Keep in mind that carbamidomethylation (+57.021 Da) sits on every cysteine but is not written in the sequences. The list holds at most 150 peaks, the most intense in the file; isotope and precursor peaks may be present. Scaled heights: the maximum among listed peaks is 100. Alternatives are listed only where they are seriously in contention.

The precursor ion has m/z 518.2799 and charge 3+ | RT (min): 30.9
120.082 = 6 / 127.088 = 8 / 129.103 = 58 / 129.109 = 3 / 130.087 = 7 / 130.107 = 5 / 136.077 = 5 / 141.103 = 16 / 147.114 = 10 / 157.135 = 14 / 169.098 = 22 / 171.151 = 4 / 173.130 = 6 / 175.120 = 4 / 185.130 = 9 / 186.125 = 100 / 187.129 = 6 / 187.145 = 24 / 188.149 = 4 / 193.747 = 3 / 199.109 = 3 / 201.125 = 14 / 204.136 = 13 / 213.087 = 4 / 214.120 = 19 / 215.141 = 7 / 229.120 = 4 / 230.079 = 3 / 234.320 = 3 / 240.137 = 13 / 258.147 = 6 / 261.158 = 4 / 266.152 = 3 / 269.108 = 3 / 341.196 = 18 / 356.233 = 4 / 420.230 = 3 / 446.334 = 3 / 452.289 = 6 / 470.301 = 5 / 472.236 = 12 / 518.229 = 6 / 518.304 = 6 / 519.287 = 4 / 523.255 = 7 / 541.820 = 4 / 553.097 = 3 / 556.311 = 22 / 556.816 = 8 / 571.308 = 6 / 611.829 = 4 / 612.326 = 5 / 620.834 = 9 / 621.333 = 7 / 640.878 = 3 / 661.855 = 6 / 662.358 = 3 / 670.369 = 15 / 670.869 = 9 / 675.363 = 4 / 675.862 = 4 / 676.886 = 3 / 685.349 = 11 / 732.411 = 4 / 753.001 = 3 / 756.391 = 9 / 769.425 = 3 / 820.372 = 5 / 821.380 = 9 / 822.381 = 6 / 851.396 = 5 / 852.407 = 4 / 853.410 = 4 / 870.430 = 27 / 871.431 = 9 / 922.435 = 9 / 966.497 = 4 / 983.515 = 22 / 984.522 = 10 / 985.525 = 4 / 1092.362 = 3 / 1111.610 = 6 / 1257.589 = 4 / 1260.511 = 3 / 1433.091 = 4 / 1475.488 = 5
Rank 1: NVVEKLNANVMHGK, very strong, 99%
Formula: C66H113N21O20S | Monoisotopic mass: 1551.8191 Da | Cleavages seen: 12 of 13 | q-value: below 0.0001 | Precursor neutral mass: 1551.818 Da
Peak identities:
  147.114 y1
  204.136 y2
  341.196 y3
  472.236 y4
  571.308 y5
  685.349 y6
  756.391 y7
  870.430 y8
  983.515 y9
  1111.610 y10
  556.311 y10^2
  620.834 y11^2
  670.369 y12^2
  214.120 b2
  675.363 b12^2
  129.103 y1-18
  130.087 y1-17
  966.497 y9-17
  611.829 y11-18^2
  612.326 y11-17^2
  661.855 y12-17^2
  186.125 a2
  201.125 int(VE-28)
  229.120 int(VE)
  240.137 int(EK-18)
  258.147 int(EK)
  269.108 int(MH)
  356.233 int(KLN)
  470.301 int(VEKL)
  130.107 y1-18 iso1
  187.129 a2 iso1
  556.816 y10^2 iso1
  621.333 y11^2 iso1
  662.358 y12-17^2 iso1
  670.869 y12^2 iso1
  675.862 b12^2 iso1
  871.431 y8 iso1
  984.522 y9 iso1
  985.525 y9 iso2

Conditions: Protein cleavage by trypsin. Instrument: Orbitrap Exploris 480; fragmentation: HCD.